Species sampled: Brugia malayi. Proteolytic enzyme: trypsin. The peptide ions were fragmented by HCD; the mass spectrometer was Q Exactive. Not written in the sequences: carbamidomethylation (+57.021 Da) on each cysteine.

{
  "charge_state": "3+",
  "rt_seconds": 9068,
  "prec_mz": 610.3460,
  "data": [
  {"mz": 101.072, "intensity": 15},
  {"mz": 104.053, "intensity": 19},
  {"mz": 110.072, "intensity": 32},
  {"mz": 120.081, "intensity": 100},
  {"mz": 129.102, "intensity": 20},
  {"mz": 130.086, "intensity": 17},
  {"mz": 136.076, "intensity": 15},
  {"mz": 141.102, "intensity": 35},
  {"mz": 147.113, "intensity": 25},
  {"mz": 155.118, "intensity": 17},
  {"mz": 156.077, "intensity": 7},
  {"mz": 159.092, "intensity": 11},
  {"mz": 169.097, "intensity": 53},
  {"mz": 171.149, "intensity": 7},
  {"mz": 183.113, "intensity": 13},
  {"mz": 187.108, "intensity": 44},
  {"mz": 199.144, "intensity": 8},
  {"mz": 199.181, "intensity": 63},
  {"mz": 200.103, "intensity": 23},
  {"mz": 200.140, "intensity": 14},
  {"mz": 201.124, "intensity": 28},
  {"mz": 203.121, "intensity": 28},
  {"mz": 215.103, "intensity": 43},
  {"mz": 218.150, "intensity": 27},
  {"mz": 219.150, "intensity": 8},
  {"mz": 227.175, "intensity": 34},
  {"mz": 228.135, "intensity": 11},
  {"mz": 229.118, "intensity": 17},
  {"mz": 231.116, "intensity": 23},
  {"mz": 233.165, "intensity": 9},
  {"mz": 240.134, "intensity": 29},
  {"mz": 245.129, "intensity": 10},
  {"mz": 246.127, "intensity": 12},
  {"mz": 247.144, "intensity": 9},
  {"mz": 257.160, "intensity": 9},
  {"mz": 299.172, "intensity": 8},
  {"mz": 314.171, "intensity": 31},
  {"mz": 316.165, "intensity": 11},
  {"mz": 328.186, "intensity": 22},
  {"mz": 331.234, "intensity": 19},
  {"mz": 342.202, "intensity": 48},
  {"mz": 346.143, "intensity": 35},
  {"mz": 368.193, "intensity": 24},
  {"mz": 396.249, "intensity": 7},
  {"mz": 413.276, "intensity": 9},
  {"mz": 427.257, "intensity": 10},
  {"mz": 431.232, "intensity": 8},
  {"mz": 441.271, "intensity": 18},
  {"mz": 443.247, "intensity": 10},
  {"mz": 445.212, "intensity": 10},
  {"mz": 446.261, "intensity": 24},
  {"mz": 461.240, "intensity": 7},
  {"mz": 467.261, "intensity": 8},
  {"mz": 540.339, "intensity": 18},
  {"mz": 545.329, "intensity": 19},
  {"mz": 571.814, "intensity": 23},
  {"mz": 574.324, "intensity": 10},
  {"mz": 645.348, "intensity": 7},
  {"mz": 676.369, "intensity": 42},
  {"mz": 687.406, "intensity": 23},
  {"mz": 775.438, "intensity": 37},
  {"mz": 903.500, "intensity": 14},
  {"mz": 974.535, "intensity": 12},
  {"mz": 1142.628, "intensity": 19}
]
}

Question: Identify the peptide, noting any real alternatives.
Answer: LLDVVFPAAQVMVDIAK (0.99)

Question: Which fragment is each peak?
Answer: 147.113 y1; 218.150 y2; 331.234 y3; 446.261 y4; 545.329 y5; 676.369 y6; 775.438 y7; 903.500 y8; 974.535 y9; 1142.628 y11; 571.814 y11 2+; 645.348 y12 2+; 227.175 b2; 342.202 b3; 441.271 b4; 540.339 b5; 687.406 b6; 129.102 y1-H2O; 130.086 y1-NH3; 200.140 y2-H2O; 201.124 y2-NH3; 443.247 y8-H2O 2+; 199.181 a2; 413.276 a4; 141.102 internal PA-CO; 169.097 internal PA; 171.149 internal VV-CO; 187.108 internal DV-CO; 199.144 internal VV; 200.103 internal AQ; 203.121 internal VM-CO; 215.103 internal DV; 219.150 internal VF-CO; 228.135 internal QV; 229.118 internal LD; 231.116 internal VM; 240.134 internal PAA; 245.129 internal FP; 247.144 internal VF; 299.172 internal AQV; 314.171 internal DVV; 316.165 internal FPA; 328.186 internal LDV; 346.143 internal MVD; 368.193 internal PAAQ; 427.257 internal LDVV; 445.212 internal VMVD; 461.240 internal DVVF; 467.261 internal PAAQV; 101.072 imm Q; 104.053 imm M; 120.081 imm F

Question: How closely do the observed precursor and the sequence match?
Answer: The calculated m/z is 610.3462, so the error is -0.4 ppm.

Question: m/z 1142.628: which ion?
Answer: The signal at m/z 1142.628 corresponds to y11, namely the last 11 residues (PAAQVMVDIAK), charge 1+.

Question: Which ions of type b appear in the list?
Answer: b2, b3, b4, b5 and b6.

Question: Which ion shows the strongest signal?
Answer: m/z 120.081 = imm F; the immonium ion of phenylalanine.